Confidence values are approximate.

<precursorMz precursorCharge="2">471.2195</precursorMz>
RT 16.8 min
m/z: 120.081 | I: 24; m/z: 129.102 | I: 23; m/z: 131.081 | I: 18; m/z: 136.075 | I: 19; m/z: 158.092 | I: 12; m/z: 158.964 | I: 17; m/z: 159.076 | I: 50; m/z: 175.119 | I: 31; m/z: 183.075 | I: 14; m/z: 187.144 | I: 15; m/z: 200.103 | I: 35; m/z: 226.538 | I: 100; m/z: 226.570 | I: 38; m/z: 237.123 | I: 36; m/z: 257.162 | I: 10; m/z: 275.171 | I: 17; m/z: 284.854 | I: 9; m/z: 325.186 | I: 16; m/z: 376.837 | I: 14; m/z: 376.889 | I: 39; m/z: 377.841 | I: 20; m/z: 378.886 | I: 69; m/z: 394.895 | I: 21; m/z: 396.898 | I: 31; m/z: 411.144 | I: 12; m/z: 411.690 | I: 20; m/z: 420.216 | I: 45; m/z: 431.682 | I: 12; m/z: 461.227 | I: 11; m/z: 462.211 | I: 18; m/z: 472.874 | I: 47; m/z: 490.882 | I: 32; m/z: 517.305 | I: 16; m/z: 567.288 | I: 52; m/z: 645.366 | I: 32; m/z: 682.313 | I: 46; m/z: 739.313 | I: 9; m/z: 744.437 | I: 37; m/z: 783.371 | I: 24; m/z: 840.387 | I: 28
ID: TGTDFSSAR
Reliability: secure
PTMs: none | Chemical formula: C38H60N12O16 | Calculated mass: 940.4250 Da | Explained intensity: 33% | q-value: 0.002 | Precursor neutral mass: 940.424 Da
What each peak is:
120.08	immonium F
131.08	a2
158.09	y1-NH3
159.08	b2
175.12	y1
411.69	y8-H2O 2+
420.22	y4
462.21	p-H2O 2+
567.29	y5
682.31	y6
783.37	y7
840.39	y8

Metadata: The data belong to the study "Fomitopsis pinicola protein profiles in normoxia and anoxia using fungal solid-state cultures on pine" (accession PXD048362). Organism(s): Fomitopsis pinicola. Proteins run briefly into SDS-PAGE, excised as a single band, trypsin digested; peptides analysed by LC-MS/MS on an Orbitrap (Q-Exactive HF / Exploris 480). Proteins were subjected to digestion with trypsin. Data were collected on Orbitrap Exploris 480.